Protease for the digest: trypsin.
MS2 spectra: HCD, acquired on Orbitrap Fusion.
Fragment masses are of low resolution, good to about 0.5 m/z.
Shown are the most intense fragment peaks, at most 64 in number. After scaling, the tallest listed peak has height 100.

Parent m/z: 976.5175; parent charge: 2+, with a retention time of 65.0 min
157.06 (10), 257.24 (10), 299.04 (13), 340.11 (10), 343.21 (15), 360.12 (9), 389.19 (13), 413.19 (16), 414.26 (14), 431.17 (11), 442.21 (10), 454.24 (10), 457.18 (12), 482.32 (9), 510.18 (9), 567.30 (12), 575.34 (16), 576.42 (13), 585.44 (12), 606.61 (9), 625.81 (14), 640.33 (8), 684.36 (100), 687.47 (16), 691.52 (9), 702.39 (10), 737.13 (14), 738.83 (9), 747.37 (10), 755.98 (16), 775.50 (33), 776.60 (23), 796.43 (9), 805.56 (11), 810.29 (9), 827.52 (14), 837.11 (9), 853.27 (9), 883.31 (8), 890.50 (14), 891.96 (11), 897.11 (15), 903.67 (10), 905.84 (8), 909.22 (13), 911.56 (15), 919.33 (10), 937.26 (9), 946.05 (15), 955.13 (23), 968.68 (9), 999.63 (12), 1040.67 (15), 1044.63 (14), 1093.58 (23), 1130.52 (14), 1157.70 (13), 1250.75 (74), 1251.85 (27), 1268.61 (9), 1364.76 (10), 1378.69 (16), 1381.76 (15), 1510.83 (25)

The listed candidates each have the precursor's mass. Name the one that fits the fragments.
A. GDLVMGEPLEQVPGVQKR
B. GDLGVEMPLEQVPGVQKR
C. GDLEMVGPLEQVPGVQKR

B; GDLGVEMPLEQVPGVQKR. Matched b and y ions per candidate: 9 for A, 16 for B and 9 for C.

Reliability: 0.99
Fragment annotation: 157.06 = y1-18, 343.21 = b4, 431.17 = y3, 442.21 = b5, 684.36 = y6 or b7-18, 691.52 = y12^2+, 702.39 = b7, 755.98 = y13^2+, 805.56 = y14^2+, 890.50 = y16^2+, 911.56 = y8, 1040.67 = y9, 1250.75 = y11, 1251.85 = y11 13C, 1268.61 = b12, 1364.76 = y12-17, 1381.76 = y12, 1510.83 = y13